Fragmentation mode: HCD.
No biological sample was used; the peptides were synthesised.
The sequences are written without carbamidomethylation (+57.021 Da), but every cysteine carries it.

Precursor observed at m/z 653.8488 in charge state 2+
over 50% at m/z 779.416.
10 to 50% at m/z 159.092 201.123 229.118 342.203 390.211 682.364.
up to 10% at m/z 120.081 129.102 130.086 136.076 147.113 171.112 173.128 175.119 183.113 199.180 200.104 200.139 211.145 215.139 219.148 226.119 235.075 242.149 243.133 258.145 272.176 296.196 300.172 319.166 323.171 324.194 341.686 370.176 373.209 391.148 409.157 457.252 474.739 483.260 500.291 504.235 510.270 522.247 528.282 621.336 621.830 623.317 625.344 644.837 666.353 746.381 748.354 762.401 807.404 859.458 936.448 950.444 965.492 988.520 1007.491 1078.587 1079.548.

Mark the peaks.
159.092 (immonium W) | 175.119 (y1) | 201.123 (a2) | 226.119 (internal PQ) | 229.118 (b2) | 272.176 (internal LW-28) | 300.172 (internal LW) | 323.171 (internal PPQ) | 324.194 (b3-18) | 341.686 (y6^2+) | 342.203 (b3) | 390.211 (y7^2+) | 457.252 (y4) | 474.739 (y8-17^2+) | 500.291 (a4) | 510.270 (b4-18) | 528.282 (b4) | 644.837 (parent-18^2+) | 682.364 (y6) | 779.416 (y7) | 965.492 (y8) | 1078.587 (y9)

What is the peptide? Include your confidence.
{"EVLWPPQPGQR": 0.99}

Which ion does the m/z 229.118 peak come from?
m/z 229.118 represents b2, namely the first 2 residues (EV), charge 1+.

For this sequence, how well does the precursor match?
Expected m/z 653.8488; deviation +0.1 ppm.

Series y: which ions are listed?
y1, y4, y6, y7, y8 and y9.

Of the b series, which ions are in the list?
b2, b3 and b4.